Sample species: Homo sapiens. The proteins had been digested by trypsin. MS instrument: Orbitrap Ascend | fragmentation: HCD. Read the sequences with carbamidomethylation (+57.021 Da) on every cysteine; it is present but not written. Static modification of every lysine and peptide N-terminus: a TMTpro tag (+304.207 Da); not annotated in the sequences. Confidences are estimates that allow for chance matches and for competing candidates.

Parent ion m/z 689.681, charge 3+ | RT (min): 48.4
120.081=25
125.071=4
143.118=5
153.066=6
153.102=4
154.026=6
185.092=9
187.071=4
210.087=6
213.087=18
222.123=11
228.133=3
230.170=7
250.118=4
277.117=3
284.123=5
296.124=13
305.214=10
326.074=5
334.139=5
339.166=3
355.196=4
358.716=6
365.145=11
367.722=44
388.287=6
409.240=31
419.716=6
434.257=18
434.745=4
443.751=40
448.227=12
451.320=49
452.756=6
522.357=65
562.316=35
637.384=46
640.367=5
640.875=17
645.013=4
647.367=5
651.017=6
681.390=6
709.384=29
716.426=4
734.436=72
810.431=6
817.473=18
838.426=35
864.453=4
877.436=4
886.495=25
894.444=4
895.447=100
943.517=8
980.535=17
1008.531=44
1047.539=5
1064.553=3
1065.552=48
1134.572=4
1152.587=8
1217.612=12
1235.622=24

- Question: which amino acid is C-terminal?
  K, lysine.

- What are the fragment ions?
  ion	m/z
y1 +K	451.320
y2 +A	522.357
y3 +D	637.384
y4 +P	734.436
y4++	367.722
b1 +E	434.257
b2 +Q	562.316
b3 +F	709.384
b4 +E	838.426
b5 +G	895.447
b6 +L	1008.531
b7 +G	1065.552
b8 +S	1152.587
y4-H2O	716.426
y4-H2O++	358.716
y5-H3PO4	817.473
y5-H3PO4++	409.240
y6-H3PO4++	452.756
b5-H2O	877.436
b7-H2O	1047.539
b8-H2O	1134.572
b9-H3PO4	1235.622
a3	681.390
a4	810.431
a6	980.535
internal PD-CO	185.092
internal EG	187.071
internal PD	213.087
internal GLG	228.133
internal FE	277.117
internal PDA	284.123
internal GST[+79.9663]	326.074
internal FEG	334.139
immonium F	120.081
intact tag	305.214

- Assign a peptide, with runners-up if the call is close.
  1. EQFEGLGST[+79.9663]PDAK (prob. 99%)

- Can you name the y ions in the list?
  y1, y2, y3 and y4.